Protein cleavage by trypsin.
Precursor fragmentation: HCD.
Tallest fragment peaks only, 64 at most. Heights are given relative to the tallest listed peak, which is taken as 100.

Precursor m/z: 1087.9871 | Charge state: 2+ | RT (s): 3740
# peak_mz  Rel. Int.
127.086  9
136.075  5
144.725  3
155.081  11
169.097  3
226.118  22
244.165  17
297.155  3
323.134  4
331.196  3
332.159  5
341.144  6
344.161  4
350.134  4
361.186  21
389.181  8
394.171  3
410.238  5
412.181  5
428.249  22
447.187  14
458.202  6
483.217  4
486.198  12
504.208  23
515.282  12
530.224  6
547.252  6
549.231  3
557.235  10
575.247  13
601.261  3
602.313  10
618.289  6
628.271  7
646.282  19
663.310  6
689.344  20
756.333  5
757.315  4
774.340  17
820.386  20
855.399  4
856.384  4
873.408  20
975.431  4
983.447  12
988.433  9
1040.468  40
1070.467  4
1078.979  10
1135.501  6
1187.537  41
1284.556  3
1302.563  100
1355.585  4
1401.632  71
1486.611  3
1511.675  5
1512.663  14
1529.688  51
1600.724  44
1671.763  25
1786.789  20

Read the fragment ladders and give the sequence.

The precursor ion at m/z 1087.9871 carries charge 2+, so its neutral mass is 2173.960 Da.

We read the y series from the C-terminus, starting from water plus a proton (19.018):
y2 244.165: +225.147 = perhaps K + P (order unknown)
y3 331.196: +87.031 = S
y4 428.249: +97.053 = P
y5 515.282: +87.033 = S
y6 602.313: +87.031 = S
y7 689.344: +87.031 = S
y8 820.386: +131.042 = M
y9 983.447: +163.061 = Y
y10 1040.468: +57.021 = G
y11 1187.537: +147.069 = F
y12 1302.563: +115.026 = D
y13 1401.632: +99.069 = V
y14 1529.688: +128.056 = Q
y15 1600.724: +71.036 = A
y16 1671.763: +71.039 = A
y17 1786.789: +115.026 = D
The last y ion falls 388.18 short of MH+, which corresponds to a gap of unknown composition

Stepping through the b ions from the N-terminus, beginning from a proton (1.007):
b2 155.081: +154.074 = perhaps G + P (order unknown)
b3 226.118: +71.037 = A
b4 389.181: +163.063 = Y
b5 504.208: +115.027 = D
b6 575.247: +71.039 = A
b7 646.282: +71.035 = A
b8 774.340: +128.058 = Q
b9 873.408: +99.068 = V
b10 988.433: +115.025 = D
b11 1135.501: +147.068 = F
b13 1355.585: +220.084 = perhaps G + Y (order unknown)

Putting the steps together: <gap 154.074>AYDAAQVDFGYMSSSPS<gap 225.147>. This is not a full sequence.

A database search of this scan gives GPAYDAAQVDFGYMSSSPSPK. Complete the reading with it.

154.074 Da is GP, whose residues add up to 154.074.
225.147 Da is PK, whose residues add up to 225.148.
Peptide mass: 2173.963 Da (calculated).

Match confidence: near certain, 99%
Peak assignments:
  1302.563 y12
  1401.632 y13
  1529.688 y14
  1600.724 y15
  1187.537 y11
  1040.468 y10
  1671.763 y16
  504.208 b5
  226.118 b3
  428.249 y4
  361.186 a4
  1786.789 y17
  820.386 y8
  689.344 y7
  873.408 b9
  646.282 b7
  774.340 b8
  244.165 y2
  447.187 internal PAYD
  1512.663 y14-NH3
  575.247 b6
  983.447 y9
  515.282 y5
  486.198 b5-H2O
  155.081 b2
  602.313 y6
  1078.979 prec-H2O^2+
  557.235 b6-H2O
  988.433 b10
  127.086 a2
  389.181 b4
  628.271 b7-H2O
  1135.501 b11
  547.252 a6
  618.289 a7
  1511.675 y14-H2O
  756.333 b8-H2O
  136.075 imm(Y)
  410.238 y4-H2O
  332.159 internal PAY
  350.134 internal AYD
  975.431 y18^2+
  855.399 b9-H2O
  856.384 b9-NH3
  757.315 b8-NH3
  1355.585 b13
  331.196 y3
  1284.556 y12-H2O
  169.097 internal PA